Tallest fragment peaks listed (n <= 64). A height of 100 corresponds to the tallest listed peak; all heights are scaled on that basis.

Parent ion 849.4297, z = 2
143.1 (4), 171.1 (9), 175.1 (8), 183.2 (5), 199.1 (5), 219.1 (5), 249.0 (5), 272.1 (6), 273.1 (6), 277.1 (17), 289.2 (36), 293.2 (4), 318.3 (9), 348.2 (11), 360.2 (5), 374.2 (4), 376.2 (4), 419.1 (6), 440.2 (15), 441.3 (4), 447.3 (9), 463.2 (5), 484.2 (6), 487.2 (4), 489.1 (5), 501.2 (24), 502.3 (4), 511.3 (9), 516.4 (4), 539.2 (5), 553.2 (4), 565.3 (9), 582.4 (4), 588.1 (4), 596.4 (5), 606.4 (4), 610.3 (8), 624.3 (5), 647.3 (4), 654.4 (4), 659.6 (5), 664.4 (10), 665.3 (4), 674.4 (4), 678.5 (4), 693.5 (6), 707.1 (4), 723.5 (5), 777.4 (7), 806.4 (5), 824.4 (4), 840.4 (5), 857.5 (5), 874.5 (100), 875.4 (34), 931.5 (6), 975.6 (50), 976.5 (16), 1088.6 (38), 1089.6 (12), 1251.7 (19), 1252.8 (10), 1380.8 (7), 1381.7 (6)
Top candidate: VAFEYLTPIYPDNR
Confidence: 0.99
Elemental formula: C80H116N18O23
Precursor mass error: -0.7 ppm
Intensity explained: 69%
Bonds covered: 11 of 13
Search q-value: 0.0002
Protein match: Transcription termination factor Rho (rho, B8I1N0)
Protein's organism: Ruminiclostridium cellulolyticum
Neutral mass: 1696.845 Da
Peak annotations: a2 (143.1); b2 (171.1); y1 (175.1); y2-NH3 (272.1); y2 (289.2); b3 (318.3); b4 (447.3); y4-NH3 (484.2); y4 (501.2); y4 isotope (502.3); a5 (582.4); b5 (610.3); y5-NH3 (647.3); y5 (664.4); y5 isotope (665.3); b6 (723.5); y6 (777.4); b7-H2O (806.4); b7 (824.4); y7-NH3 (857.5); y7 (874.5); y7 isotope (875.4); y8 (975.6); y8 isotope (976.5); y9 (1088.6); y9 isotope (1089.6); y10 (1251.7); y10 isotope (1252.8); y11 (1380.8)

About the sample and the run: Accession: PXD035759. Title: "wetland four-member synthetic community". Sample details: organism: Ruminiclostridium cellulolyticum + Desulfovibrio vulgaris + Methanospirillum hungatei + Methanosaeta concilii; strain: H10 + Hildenborough + JF-1 + GP6; material: cells (quad-culture cell pellet); medium: modified VM medium with 10 g/L cellulose. Protein cleavage by trypsin. Acquired on LTQ Orbitrap Elite with HCD. Fragment tolerance: 0.5 m/z.